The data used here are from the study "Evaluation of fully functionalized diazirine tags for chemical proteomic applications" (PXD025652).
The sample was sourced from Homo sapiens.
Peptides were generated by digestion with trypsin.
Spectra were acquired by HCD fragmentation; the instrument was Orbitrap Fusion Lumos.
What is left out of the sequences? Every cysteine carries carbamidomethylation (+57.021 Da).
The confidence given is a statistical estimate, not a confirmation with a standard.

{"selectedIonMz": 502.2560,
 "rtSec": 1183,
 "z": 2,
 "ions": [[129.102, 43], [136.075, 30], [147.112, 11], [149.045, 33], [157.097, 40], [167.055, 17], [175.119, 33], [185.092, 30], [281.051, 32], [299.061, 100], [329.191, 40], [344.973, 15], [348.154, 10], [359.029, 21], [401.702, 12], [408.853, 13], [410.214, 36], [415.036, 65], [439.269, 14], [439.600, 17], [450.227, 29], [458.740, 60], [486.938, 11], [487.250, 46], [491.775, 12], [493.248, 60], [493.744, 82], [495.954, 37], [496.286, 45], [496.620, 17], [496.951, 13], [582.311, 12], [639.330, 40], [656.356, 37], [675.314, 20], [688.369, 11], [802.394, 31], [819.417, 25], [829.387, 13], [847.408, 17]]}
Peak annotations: {"175.119": "y1 +R", "329.191": "y3 +PG", "656.356": "y7", "819.417": "y8 +Y", "410.214": "y8++", "458.740": "y9++ +P", "185.092": "b2 +SP", "348.154": "b3 +Y", "675.314": "b7", "829.387": "b9 +PG", "582.311": "y6-NH3", "639.330": "y7-NH3", "802.394": "y8-NH3", "401.702": "y8-NH3++", "450.227": "y9-NH3++", "157.097": "a2", "493.248": "parent-H2O++", "493.744": "parent-NH3++", "136.075": "immonium Y"}
Top candidate: SPYGGGRPGR [99%]
Molecular formula: C42H66N16O13
Calculated mass: 1002.4995 Da
Precursor error: -2.1 ppm
Matched intensity: 52%
Cleavages seen: 5 of 9
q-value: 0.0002
Organism: Homo sapiens
Residues the ladder does not order: G4-R7, P8-G9